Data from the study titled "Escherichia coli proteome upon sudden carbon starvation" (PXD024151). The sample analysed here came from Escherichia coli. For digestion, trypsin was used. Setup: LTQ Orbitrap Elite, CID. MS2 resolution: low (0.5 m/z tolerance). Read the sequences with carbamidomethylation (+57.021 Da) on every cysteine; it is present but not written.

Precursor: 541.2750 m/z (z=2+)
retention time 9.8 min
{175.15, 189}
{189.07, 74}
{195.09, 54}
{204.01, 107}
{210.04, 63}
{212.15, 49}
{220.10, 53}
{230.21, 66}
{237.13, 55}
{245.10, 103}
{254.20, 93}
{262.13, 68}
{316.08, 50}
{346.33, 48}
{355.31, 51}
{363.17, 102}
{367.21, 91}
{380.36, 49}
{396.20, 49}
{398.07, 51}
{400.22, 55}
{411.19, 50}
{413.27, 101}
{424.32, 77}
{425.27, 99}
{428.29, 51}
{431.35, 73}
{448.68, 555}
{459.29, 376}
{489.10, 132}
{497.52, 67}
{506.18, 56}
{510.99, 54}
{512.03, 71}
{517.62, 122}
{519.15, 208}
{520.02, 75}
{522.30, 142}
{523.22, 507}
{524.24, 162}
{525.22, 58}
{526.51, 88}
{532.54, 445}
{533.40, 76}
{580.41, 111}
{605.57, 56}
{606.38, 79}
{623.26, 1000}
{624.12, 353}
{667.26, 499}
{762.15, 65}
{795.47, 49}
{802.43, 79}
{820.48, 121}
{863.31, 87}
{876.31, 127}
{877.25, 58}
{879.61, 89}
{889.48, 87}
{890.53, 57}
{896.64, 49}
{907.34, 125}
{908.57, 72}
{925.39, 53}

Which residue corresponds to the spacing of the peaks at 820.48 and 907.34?
The residue matching the gap of 86.86 is serine (S), residue mass 87.03.

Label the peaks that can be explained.
175.15 [y1], 262.13 [y2], 363.17 [y3], 526.51 [y4], 623.26 [y5], 189.07 [b2], 459.29 [b4], 820.48 [b7], 907.34 [b8], 245.10 [y2-NH3], 606.38 [y5-NH3], 802.43 [b7-H2O], 889.48 [b8-H2O], 532.54 [p-H2O^2+], 624.12 [y5 iso1]

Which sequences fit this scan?
STNRPYTSR - secure

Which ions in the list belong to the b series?
b2, b4, b7 and b8.

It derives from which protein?
Fructose-1,6-bisphosphatase class 1 (fbp, Q8XCF0), residues 230 to 238.

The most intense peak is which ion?
The identity of the m/z 623.26 peak is y5: the last 5 residues (PYTSR), charge 1+.